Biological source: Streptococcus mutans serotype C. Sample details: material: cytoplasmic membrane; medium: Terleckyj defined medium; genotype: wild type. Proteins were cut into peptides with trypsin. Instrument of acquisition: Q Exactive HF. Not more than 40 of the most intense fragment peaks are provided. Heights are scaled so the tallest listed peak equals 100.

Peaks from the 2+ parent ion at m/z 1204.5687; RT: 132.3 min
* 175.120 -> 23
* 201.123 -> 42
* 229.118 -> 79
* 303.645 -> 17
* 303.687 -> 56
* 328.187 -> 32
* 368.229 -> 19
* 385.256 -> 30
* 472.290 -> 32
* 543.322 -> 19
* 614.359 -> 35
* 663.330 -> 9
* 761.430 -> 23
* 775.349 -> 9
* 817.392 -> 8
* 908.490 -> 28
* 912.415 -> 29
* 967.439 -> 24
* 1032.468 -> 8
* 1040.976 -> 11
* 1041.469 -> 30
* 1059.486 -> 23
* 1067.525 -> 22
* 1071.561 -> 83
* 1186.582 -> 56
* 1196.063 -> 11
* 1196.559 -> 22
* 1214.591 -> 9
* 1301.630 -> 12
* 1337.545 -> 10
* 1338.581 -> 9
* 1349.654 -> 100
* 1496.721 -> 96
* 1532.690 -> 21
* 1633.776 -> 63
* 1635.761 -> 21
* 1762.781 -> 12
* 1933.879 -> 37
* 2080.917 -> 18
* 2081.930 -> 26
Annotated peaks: 175.12 y1, 201.12 a2, 229.12 b2, 328.19 b3, 368.23 y3-NH3, 385.26 y3, 472.29 y4, 543.32 y5, 614.36 y6, 761.43 y7, 775.35 b7, 817.39 y13 2+, 908.49 y8, 912.42 b8, 967.44 y16 2+, 1032.47 y17-NH3 2+, 1040.98 y17 2+, 1041.47 b9-H2O, 1059.49 b9, 1071.56 y9, 1186.58 y10, 1196.06 precursor-NH3 2+, 1196.56 precursor-NH3 2+ 13C, 1349.65 y11, 1496.72 y12, 1633.78 y13, 1933.88 y16, 2080.92 y17, 2081.93 y17 13C
Best candidate: DLVFGNEHFYDYFFAASPIR
Confidence: 0.99
Formula: C116H154N26O31; Calculated mass: 2407.1273 Da; Intensity explained: 84%; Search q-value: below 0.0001; Source protein: Phosphoenolpyruvate carboxylase (ppc, Q8DV10); Position in protein: 697-716; Protein's organism: Streptococcus mutans; Neutral mass: 2407.123 Da; Residues the ladder does not order: D1-L2, G5-E7, P18-I19